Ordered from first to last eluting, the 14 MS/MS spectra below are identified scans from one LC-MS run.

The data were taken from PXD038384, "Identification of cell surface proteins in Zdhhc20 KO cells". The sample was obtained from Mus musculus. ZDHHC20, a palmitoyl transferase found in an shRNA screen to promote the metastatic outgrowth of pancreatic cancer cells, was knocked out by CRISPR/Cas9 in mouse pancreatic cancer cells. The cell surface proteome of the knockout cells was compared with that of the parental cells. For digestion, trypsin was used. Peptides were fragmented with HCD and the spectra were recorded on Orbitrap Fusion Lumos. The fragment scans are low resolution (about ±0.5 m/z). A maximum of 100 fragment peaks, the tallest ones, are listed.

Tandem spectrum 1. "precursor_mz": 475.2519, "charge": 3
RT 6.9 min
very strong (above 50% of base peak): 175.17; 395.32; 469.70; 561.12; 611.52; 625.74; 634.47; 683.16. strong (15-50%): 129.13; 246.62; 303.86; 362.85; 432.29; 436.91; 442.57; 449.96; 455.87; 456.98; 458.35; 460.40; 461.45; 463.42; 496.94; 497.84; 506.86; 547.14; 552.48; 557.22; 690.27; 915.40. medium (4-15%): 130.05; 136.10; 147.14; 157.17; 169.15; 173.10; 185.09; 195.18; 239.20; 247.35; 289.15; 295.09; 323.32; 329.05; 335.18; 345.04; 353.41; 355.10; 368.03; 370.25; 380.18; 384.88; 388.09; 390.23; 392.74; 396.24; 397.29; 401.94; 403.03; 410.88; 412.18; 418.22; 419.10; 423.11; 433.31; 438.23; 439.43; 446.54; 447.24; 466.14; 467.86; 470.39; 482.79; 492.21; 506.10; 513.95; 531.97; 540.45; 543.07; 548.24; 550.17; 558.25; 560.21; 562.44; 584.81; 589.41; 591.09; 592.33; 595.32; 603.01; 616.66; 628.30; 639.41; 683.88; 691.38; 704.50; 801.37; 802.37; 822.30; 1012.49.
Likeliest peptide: RVRPPQEEQER, 99%
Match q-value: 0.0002
Interpreted peaks: 175.17 (y1) | 239.20 (b2-NH3) | 303.86 (b5++) | 368.03 (b6++) | 395.32 (b3-NH3) | 396.24 (b3-NH3 isotope) | 412.18 (b3) | 432.29 (y3 or b7++) | 458.35 (y7++) | 469.70 (precursor-H2O+++) | 496.94 (b8++) | 506.86 (y8++) | 561.12 (y4 or b9++) | 584.81 (y9++) | 625.74 (b10++) | 634.47 (y10++) | 690.27 (y5) | 691.38 (y5 isotope) | 915.40 (y7) | 1012.49 (y8)

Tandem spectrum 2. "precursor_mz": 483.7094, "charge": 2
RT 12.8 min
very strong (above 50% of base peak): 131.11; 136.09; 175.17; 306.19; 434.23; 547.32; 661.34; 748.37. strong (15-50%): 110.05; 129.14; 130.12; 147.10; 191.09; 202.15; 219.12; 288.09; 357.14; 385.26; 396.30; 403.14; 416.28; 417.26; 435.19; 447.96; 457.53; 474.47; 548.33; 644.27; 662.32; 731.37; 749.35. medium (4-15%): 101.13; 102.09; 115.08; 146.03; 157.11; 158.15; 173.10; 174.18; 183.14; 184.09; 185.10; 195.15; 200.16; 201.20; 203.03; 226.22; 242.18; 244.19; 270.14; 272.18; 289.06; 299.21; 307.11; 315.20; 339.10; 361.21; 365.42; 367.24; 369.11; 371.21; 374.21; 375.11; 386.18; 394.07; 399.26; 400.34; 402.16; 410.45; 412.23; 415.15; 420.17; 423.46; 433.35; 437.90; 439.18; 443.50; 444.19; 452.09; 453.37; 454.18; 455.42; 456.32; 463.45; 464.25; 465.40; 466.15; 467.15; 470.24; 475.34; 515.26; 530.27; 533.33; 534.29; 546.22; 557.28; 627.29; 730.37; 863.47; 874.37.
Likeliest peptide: CDSNLQMR, 99%
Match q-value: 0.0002
Interpreted peaks: 157.11 (y1-H2O) | 175.17 (y1) | 191.09 (a2) | 219.12 (b2) | 288.09 (b3-H2O) | 306.19 (y2) | 402.16 (b4-H2O) | 403.14 (b4-NH3) | 416.28 (y3-H2O) | 417.26 (y3-NH3) | 420.17 (b4) | 434.23 (y3) | 435.19 (y3 isotope) | 515.26 (b5-H2O) | 547.32 (y4) | 548.33 (y4 isotope) | 661.34 (y5) | 662.32 (y5 isotope) | 748.37 (y6) | 749.35 (y6 isotope) | 863.47 (y7)

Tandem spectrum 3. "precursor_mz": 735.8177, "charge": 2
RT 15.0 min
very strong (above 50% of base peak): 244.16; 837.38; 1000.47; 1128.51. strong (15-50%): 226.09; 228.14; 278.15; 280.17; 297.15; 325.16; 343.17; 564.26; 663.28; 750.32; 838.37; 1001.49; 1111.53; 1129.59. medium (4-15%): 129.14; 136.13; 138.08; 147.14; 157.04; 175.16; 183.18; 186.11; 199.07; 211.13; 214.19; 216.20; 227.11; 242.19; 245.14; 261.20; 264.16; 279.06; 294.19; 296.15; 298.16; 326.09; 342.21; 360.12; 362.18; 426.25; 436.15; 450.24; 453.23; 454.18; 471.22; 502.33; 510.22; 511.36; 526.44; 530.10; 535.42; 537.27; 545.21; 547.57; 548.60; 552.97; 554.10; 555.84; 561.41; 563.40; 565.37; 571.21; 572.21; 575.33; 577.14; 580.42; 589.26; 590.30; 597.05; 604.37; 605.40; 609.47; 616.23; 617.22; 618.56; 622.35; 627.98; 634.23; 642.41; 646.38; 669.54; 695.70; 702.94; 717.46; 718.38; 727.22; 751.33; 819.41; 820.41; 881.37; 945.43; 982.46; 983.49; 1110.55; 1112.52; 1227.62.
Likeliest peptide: ENVQYSSVNGDCR, 99%
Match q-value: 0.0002
Interpreted peaks: 136.13 (imm Y) | 175.16 (y1) | 216.20 (a2) | 226.09 (b2-H2O) | 244.16 (b2) | 261.20 (y2-NH3) | 278.15 (y2) | 325.16 (b3-H2O) | 343.17 (b3) | 450.24 (y4) | 453.23 (b4-H2O) | 471.22 (b4) | 555.84 (y10-H2O++) | 564.26 (y5) | 565.37 (y5 isotope) | 616.23 (b5-H2O) | 634.23 (b5) | 646.38 (y6-NH3) | 663.28 (y6) | 750.32 (y7) | 751.33 (y7 isotope) | 819.41 (y8-H2O) | 837.38 (y8) | 838.37 (y8 isotope) | 982.46 (y9-H2O) | 1000.47 (y9) | 1001.49 (y9 isotope) | 1110.55 (y10-H2O) | 1111.53 (y10-NH3) | 1112.52 (y10-NH3 isotope) | 1128.51 (y10) | 1129.59 (y10 isotope) | 1227.62 (y11)

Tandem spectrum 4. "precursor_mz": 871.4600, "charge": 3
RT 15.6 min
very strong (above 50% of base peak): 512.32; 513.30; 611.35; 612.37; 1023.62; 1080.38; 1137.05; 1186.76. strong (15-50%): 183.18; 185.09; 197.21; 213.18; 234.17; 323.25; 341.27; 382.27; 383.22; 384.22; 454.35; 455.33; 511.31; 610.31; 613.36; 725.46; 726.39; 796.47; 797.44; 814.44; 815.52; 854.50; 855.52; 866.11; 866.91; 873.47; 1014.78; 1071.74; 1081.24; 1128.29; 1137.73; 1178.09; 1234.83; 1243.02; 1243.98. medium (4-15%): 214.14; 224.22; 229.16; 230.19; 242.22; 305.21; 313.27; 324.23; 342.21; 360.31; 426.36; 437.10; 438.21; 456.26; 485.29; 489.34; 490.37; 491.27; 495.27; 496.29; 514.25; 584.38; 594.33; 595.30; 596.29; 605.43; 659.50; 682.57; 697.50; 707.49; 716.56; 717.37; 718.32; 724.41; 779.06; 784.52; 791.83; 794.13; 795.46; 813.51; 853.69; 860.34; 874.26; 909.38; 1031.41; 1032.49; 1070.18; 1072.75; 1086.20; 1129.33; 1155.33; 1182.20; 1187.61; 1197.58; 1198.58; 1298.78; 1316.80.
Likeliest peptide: KLVINGGNGTVEDRKPSELNGEASK, 99%
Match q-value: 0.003
Interpreted peaks: 224.22 (b2-H2O) | 234.17 (y2) | 242.22 (b2) | 305.21 (y3) | 313.27 (a3 or b6++) | 323.25 (b3-H2O) | 341.27 (b3) | 454.35 (b4) | 491.27 (y5) | 605.43 (y6) | 682.57 (b7 or y20+++) | 796.47 (b8) | 853.69 (b9) | 1031.41 (y10) | 1080.38 (y21++) | 1137.05 (y22++) | 1243.02 (y24++)

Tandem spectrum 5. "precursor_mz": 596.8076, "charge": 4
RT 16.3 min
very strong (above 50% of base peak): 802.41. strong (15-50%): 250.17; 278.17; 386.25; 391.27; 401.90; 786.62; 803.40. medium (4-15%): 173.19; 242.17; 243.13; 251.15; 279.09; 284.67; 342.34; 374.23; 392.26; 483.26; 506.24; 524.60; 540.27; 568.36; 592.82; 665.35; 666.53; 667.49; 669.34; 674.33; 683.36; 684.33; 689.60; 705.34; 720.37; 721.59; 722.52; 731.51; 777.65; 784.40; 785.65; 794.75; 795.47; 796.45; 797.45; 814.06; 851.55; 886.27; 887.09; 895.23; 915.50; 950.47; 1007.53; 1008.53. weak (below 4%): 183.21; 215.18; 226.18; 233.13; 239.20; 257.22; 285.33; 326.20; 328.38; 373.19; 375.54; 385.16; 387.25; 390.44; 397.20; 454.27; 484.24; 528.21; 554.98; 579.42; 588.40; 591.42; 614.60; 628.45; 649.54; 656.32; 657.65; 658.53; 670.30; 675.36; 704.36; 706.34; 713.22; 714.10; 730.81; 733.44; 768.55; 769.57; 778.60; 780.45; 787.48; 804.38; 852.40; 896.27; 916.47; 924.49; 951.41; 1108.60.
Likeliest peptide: GRGDPLSLQQSHTPLQEHQQK, 99%
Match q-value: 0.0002
Interpreted peaks: 243.13 (a3) | 386.25 (b4 or y3-NH3) | 483.26 (b5) | 484.24 (b5 isotope) | 540.27 (y4) | 665.35 (b7-H2O) | 666.53 (b7-H2O isotope) | 669.34 (y5) | 683.36 (b7) | 684.33 (b7 isotope) | 705.34 (y18+++) | 785.65 (b15-H2O++) | 796.45 (b8) | 797.45 (y6) | 851.55 (y14++) | 895.23 (y15++) | 924.49 (b9) | 1007.53 (y8) | 1008.53 (y8 isotope) | 1108.60 (y9)

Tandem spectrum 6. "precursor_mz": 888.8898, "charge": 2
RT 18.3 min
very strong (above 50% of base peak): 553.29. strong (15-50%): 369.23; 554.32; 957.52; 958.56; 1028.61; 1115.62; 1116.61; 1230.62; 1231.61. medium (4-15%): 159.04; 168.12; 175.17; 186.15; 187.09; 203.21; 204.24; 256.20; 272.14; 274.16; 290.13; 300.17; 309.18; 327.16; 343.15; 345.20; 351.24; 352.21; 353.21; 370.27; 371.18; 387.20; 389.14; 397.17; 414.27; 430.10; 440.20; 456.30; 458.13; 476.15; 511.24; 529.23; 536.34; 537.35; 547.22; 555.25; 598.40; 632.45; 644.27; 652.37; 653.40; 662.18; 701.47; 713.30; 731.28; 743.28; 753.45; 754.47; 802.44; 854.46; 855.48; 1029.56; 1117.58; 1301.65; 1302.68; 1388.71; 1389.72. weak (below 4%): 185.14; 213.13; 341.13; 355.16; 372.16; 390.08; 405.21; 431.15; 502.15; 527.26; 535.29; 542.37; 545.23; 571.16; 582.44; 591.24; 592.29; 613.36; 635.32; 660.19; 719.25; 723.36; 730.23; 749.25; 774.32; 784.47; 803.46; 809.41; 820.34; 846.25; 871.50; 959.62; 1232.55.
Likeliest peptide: ADSDSADSACTTVPSPPR, 99%
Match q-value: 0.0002
Interpreted peaks: 159.04 (a2) | 175.17 (y1) | 187.09 (b2) | 256.20 (b3-H2O) | 272.14 (y2) | 274.16 (b3) | 351.24 (y3-H2O) | 352.21 (y3-NH3) | 369.23 (y3) | 370.27 (y3 isotope) | 371.18 (b4-H2O) | 389.14 (b4) | 456.30 (y4) | 458.13 (b5-H2O) | 476.15 (b5) | 529.23 (b6-H2O) | 535.29 (y5-H2O) | 536.34 (y5-NH3) | 547.22 (b6) | 553.29 (y5) | 554.32 (y5 isotope) | 635.32 (y6-NH3) | 644.27 (b7-H2O) | 652.37 (y6) | 653.40 (y6 isotope) | 662.18 (b7) | 731.28 (b8-H2O) | 749.25 (b8) | 753.45 (y7) | 754.47 (y7 isotope) | 820.34 (b9) | 854.46 (y8) | 957.52 (y9) | 958.56 (y9 isotope) | 1028.61 (y10) | 1029.56 (y10 isotope) | 1115.62 (y11) | 1230.62 (y12) | 1231.61 (y12 isotope) | 1301.65 (y13) | 1388.71 (y14) | 1389.72 (y14 isotope)

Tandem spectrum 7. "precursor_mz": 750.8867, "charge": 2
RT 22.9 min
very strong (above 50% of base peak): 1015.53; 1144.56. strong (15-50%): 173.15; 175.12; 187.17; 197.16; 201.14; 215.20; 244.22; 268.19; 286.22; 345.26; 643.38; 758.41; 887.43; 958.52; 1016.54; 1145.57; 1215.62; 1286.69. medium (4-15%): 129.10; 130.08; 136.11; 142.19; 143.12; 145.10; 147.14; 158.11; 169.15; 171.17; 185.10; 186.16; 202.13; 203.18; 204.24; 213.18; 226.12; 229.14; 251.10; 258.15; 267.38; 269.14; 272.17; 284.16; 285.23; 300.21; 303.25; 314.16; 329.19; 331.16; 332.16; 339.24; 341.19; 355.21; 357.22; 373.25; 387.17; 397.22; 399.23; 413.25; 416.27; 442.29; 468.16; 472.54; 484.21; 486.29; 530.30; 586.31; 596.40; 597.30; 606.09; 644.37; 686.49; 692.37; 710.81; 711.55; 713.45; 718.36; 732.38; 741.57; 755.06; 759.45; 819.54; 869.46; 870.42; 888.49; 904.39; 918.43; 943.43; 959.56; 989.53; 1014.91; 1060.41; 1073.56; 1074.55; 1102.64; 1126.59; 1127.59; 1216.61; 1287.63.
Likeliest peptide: LTAAEGAEDLNIQR, 99%
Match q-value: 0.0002
Interpreted peaks: 158.11 (y1-NH3) | 175.12 (y1) | 187.17 (a2) | 197.16 (b2-H2O) | 215.20 (b2) | 258.15 (a3) | 268.19 (b3-H2O) | 285.23 (y2-H2O) | 286.22 (b3) | 303.25 (y2) | 329.19 (a4) | 339.24 (b4-H2O) | 357.22 (b4) | 399.23 (y3-NH3) | 416.27 (y3) | 468.16 (b5-H2O) | 486.29 (b5) | 530.30 (y4) | 586.31 (a7) | 596.40 (b7-H2O) | 643.38 (y5) | 644.37 (y5 isotope) | 758.41 (y6) | 759.45 (y6 isotope) | 869.46 (y7-H2O) | 870.42 (y7-NH3) | 887.43 (y7) | 888.49 (y7 isotope) | 943.43 (a10) | 958.52 (y8) | 959.56 (y8 isotope) | 1015.53 (y9) | 1016.54 (y9 isotope) | 1126.59 (y10-H2O) | 1144.56 (y10) | 1145.57 (y10 isotope) | 1215.62 (y11) | 1216.61 (y11 isotope) | 1286.69 (y12) | 1287.63 (y12 isotope)

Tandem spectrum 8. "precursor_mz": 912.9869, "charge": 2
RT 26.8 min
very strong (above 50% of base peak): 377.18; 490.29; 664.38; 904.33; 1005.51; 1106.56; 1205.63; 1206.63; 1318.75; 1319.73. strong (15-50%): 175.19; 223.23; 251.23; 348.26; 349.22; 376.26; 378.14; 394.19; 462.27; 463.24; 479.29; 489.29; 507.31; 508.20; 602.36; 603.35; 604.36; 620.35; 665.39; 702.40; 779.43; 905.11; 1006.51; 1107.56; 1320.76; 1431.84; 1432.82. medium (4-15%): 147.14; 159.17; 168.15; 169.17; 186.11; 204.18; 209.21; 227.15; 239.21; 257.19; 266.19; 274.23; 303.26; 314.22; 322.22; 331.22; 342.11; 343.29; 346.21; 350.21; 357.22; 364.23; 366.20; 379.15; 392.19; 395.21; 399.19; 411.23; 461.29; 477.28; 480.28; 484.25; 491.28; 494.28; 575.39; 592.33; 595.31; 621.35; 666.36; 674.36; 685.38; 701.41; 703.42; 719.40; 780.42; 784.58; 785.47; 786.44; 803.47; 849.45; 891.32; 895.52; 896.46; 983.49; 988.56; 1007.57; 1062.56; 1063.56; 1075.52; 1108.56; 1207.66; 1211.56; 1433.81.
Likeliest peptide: QGAHIIVTPEDGIYGVR, 99%
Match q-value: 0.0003
Interpreted peaks: 168.15 (b2-H2O) | 175.19 (y1) | 186.11 (b2) | 239.21 (b3-H2O) | 257.19 (b3 or y2-NH3) | 274.23 (y2) | 314.22 (y3-NH3) | 331.22 (y3) | 366.20 (a4) | 376.26 (b4-H2O) | 377.18 (b4-NH3) | 378.14 (b4-NH3 isotope) | 394.19 (b4) | 395.21 (b4 isotope) | 477.28 (y4-NH3) | 479.29 (a5) | 489.29 (b5-H2O) | 490.29 (b5-NH3) | 491.28 (b5-NH3 isotope) | 494.28 (y4) | 507.31 (b5) | 508.20 (b5 isotope) | 592.33 (a6) | 602.36 (b6-H2O) | 603.35 (b6-NH3 or y11++) | 620.35 (b6) | 621.35 (b6 isotope) | 664.38 (y6) | 665.39 (y6 isotope) | 701.41 (b7-H2O) | 702.40 (b7-NH3) | 703.42 (b7-NH3 isotope) | 719.40 (b7) | 779.43 (y7) | 780.42 (y7 isotope) | 803.47 (b8-NH3) | 904.33 (precursor-H2O++) | 988.56 (y9-NH3) | 1005.51 (y9) | 1006.51 (y9 isotope) | 1106.56 (y10) | 1107.56 (y10 isotope) | 1205.63 (y11) | 1206.63 (y11 isotope) | 1318.75 (y12) | 1319.73 (y12 isotope) | 1431.84 (y13) | 1432.82 (y13 isotope)

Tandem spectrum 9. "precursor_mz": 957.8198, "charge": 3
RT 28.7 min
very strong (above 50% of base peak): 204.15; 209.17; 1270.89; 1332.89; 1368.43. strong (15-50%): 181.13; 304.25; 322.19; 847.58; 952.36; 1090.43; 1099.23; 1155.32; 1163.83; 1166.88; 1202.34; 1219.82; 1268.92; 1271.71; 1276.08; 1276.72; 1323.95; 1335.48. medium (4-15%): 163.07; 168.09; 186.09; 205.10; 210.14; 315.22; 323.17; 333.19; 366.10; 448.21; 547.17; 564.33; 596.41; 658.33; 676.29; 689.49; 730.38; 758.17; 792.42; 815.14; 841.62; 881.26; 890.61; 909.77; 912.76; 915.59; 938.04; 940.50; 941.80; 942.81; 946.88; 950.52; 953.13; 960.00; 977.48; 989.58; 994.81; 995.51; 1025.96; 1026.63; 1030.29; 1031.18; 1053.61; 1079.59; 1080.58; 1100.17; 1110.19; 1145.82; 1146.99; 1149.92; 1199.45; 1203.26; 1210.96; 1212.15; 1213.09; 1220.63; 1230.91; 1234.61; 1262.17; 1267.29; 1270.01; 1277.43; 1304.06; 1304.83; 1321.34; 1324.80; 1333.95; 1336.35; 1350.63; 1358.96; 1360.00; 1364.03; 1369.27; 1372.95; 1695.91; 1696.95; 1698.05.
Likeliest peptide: HALLEEENRVWHLVRPTDEVDEGK, 99%
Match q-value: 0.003
Interpreted peaks: 181.13 (a2) | 186.09 (y2-H2O) | 204.15 (y2) | 209.17 (b2) | 304.25 (b3-H2O) | 315.22 (y3-H2O) | 322.19 (b3) | 333.19 (y3) | 448.21 (y4) | 547.17 (y5) | 564.33 (b5) | 596.41 (b10++) | 658.33 (y6-H2O) | 676.29 (y6) | 689.49 (b11++) | 758.17 (b12++) | 890.61 (y15++) | 989.58 (y9) | 1025.96 (y17++) | 1145.82 (y19-H2O++ or y10) | 1276.08 (y21++)

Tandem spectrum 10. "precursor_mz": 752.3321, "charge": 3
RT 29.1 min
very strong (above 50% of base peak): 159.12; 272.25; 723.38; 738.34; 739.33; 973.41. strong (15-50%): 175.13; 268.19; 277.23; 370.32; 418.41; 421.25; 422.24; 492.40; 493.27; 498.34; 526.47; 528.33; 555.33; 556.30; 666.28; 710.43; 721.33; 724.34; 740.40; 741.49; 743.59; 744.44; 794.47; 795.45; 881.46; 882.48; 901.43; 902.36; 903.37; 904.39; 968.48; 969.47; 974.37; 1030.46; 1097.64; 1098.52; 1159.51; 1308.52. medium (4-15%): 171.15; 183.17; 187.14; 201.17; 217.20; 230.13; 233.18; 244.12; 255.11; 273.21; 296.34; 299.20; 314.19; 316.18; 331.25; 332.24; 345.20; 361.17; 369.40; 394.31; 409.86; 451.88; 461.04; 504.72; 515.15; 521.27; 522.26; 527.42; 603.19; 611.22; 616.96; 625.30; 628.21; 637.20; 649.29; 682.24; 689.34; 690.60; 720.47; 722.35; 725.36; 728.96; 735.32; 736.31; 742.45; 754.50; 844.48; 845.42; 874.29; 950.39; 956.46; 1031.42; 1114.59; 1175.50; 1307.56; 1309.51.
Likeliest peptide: AVNHVCNPLCSSEGCWGPEPR, 99%
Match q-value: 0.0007
Interpreted peaks: 159.12 (imm W) | 171.15 (b2) | 175.13 (y1) | 201.17 (y3++) | 268.19 (b3-NH3) | 272.25 (y2) | 418.41 (b8++) | 422.24 (b4) | 493.27 (a5) | 498.34 (y4) | 521.27 (b5) | 526.47 (b10++) | 555.33 (y5) | 721.33 (b7-NH3) | 738.34 (b7) | 844.48 (y7) | 901.43 (y8) | 1030.46 (y9) | 1031.42 (y9 isotope) | 1307.56 (y12)

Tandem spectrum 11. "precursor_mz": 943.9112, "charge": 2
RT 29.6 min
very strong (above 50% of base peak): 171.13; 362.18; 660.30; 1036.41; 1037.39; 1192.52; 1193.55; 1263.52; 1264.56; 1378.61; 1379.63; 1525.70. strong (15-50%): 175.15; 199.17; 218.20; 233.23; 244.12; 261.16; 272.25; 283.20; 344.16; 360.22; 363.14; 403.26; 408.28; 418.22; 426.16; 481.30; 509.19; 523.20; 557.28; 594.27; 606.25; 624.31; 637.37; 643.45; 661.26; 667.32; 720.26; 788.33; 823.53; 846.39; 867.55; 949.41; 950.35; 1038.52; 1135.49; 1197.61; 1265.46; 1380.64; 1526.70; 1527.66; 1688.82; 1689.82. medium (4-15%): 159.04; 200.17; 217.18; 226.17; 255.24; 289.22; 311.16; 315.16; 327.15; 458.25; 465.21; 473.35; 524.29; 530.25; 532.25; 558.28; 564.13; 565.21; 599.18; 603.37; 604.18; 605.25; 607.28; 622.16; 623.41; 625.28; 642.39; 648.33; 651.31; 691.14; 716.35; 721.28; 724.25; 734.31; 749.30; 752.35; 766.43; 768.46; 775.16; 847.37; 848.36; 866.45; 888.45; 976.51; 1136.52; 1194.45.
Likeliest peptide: TPYFDAGVSCADQEMPR, 90%
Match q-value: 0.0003
Interpreted peaks: 171.13 (a2) | 175.15 (y1) | 199.17 (b2) | 272.25 (y2) | 344.16 (b3-H2O) | 362.18 (b3) | 363.14 (b3 isotope) | 403.26 (y3) | 481.30 (a4) | 509.19 (b4) | 532.25 (y4) | 606.25 (b5-H2O) | 624.31 (b5) | 660.30 (y5) | 661.26 (y5 isotope) | 667.32 (a6) | 724.25 (a7) | 734.31 (b7-H2O) | 752.35 (b7) | 846.39 (y7) | 847.37 (y7 isotope) | 949.41 (y8) | 950.35 (y8 isotope) | 1036.41 (y9) | 1037.39 (y9 isotope) | 1135.49 (y10) | 1136.52 (y10 isotope) | 1192.52 (y11) | 1193.55 (y11 isotope) | 1263.52 (y12) | 1264.56 (y12 isotope) | 1378.61 (y13) | 1379.63 (y13 isotope) | 1525.70 (y14) | 1526.70 (y14 isotope) | 1688.82 (y15) | 1689.82 (y15 isotope)

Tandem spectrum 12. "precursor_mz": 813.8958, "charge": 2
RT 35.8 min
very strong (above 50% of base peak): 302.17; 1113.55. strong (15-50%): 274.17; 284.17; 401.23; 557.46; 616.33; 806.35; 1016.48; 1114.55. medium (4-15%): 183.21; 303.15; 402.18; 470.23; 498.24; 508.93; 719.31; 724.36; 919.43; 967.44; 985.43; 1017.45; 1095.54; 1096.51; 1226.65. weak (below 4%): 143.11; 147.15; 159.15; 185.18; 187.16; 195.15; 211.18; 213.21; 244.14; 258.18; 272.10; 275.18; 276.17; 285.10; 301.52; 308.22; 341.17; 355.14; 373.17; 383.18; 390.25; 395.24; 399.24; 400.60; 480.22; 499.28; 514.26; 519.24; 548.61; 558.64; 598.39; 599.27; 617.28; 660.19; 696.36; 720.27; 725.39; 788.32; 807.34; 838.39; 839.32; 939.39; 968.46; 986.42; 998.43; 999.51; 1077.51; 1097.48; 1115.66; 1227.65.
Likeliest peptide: DWVIPPISCPENEK, 99%
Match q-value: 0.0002
Interpreted peaks: 147.15 (y1) | 274.17 (a2) | 284.17 (b2-H2O) | 302.17 (b2) | 390.25 (y3) | 401.23 (b3) | 402.18 (b3 isotope) | 508.93 (y9++) | 514.26 (b4) | 557.46 (y10++) | 599.27 (y5-NH3) | 616.33 (y5) | 617.28 (y5 isotope) | 719.31 (y6) | 720.27 (y6 isotope) | 806.35 (y7) | 807.34 (y7 isotope) | 919.43 (y8) | 1016.48 (y9) | 1017.45 (y9 isotope) | 1095.54 (y10-H2O) | 1096.51 (y10-NH3) | 1097.48 (y10-NH3 isotope) | 1113.55 (y10) | 1114.55 (y10 isotope) | 1226.65 (y11) | 1227.65 (y11 isotope)

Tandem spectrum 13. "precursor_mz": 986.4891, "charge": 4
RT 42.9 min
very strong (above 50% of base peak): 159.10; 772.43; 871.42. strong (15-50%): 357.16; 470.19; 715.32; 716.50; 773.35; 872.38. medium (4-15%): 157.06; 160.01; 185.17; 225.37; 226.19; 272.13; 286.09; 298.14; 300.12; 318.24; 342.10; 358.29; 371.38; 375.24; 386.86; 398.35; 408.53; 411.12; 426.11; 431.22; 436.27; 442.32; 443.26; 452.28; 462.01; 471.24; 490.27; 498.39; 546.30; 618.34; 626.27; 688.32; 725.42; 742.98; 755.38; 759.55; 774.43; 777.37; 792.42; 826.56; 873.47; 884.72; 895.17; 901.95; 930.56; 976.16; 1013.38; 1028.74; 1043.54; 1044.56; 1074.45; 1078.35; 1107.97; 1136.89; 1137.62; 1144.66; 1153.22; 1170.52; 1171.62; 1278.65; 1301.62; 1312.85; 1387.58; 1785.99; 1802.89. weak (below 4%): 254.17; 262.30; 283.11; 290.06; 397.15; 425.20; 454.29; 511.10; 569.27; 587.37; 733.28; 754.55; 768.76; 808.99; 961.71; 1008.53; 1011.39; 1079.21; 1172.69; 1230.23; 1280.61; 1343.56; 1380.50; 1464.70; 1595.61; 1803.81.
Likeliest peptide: ALGDIPLSYLCDFSPQDLHSVPSSVMWLVGPQDLDK, 90%
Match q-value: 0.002
Interpreted peaks: 157.06 (a2) | 159.10 (imm W) | 185.17 (b2) | 357.16 (b4) | 375.24 (y3) | 436.27 (y8++) | 442.32 (a5) | 452.28 (b5-H2O) | 470.19 (b5) | 471.24 (b5 isotope) | 490.27 (y4) | 618.34 (y5) | 715.32 (y6) | 716.50 (y6 isotope) | 772.43 (y7) | 773.35 (y7 isotope) | 871.42 (y8) | 872.38 (y8 isotope) | 930.56 (b9) | 1078.35 (b20-H2O++ or b20-NH3++) | 1170.52 (y10) | 1301.62 (y11)

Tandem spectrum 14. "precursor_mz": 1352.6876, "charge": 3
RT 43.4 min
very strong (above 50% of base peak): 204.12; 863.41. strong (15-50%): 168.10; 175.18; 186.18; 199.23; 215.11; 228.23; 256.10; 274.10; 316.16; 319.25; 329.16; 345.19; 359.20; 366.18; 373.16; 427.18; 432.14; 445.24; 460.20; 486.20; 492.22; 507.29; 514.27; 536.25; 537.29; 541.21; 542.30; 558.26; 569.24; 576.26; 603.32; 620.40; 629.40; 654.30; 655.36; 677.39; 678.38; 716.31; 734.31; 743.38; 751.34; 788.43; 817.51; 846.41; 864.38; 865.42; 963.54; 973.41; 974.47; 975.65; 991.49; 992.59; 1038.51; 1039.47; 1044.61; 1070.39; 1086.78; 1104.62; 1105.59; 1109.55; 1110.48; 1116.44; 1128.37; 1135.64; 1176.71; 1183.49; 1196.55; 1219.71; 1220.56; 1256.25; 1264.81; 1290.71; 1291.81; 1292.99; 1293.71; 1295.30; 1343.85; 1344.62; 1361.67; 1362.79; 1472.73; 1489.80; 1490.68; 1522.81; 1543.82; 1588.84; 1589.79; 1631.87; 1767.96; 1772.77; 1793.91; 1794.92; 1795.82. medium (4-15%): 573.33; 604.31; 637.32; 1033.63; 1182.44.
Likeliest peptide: DTGVISVLTSGLDRESYPTYTLVVQAADLQGEGLSTTAK, 99%
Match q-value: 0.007
Interpreted peaks: 256.10 (b3-H2O) | 274.10 (b3) | 319.25 (y3) | 345.19 (a4) | 373.16 (b4) | 486.20 (b5) | 507.29 (y5) | 573.33 (b6) | 603.32 (y6-NH3) | 620.40 (y6) | 677.39 (y7) | 678.38 (y7 isotope) | 788.43 (y8-H2O) | 846.41 (y9-NH3) | 863.41 (y9) | 864.38 (y9 isotope) | 973.41 (b10 or y10-H2O) | 974.47 (y10-NH3) | 975.65 (y10-NH3 isotope) | 991.49 (y10) | 1104.62 (y11) | 1105.59 (y11 isotope) | 1219.71 (y12) | 1290.71 (y13) | 1361.67 (y14) | 1362.79 (y14 isotope) | 1472.73 (y15-NH3) | 1489.80 (y15) | 1543.82 (b15) | 1588.84 (y16) | 1589.79 (y16 isotope) | 1793.91 (b17) | 1794.92 (b17 isotope)